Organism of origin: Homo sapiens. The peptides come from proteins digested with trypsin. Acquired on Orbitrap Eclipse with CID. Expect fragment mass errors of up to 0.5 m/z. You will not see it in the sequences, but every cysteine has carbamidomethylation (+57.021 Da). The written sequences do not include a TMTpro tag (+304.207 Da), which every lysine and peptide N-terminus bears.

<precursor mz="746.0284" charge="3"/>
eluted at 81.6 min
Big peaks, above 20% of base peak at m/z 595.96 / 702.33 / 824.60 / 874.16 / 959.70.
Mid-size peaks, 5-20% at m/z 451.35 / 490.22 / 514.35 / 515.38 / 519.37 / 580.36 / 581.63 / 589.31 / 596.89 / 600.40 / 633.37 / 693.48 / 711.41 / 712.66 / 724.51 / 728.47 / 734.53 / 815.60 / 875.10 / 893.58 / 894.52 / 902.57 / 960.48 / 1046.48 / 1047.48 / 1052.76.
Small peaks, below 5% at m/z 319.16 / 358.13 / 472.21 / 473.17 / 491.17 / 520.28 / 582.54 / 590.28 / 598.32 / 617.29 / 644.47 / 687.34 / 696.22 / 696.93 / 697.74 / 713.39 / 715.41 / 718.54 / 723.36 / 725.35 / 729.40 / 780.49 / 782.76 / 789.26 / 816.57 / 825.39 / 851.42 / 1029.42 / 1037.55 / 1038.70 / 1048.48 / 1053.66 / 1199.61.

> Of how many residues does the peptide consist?
The peptide has 16 residues.

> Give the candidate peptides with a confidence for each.
1. LHLDEDYPCSLVGNWN (high, 99%)

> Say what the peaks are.
319.16 = y2, 490.22 = y4, 589.31 = y5, 702.33 = y6, 789.26 = y7, 1046.48 = y9, 514.35 = b6²⁺, 595.96 = b7²⁺, 644.47 = b8²⁺, 724.51 = b9²⁺, 824.60 = b11²⁺, 874.16 = b12²⁺, 902.57 = b13²⁺, 959.70 = b14²⁺, 1052.76 = b15²⁺, 472.21 = y4-H2O, 473.17 = y4-NH3, 815.60 = b11-H2O²⁺, 893.58 = b13-H2O²⁺, 491.17 = y4 13C, 590.28 = y5 13C, 1047.48 = y9 13C

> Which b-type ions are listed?
b6, b7, b8, b9, b11, b12, b13, b14 and b15.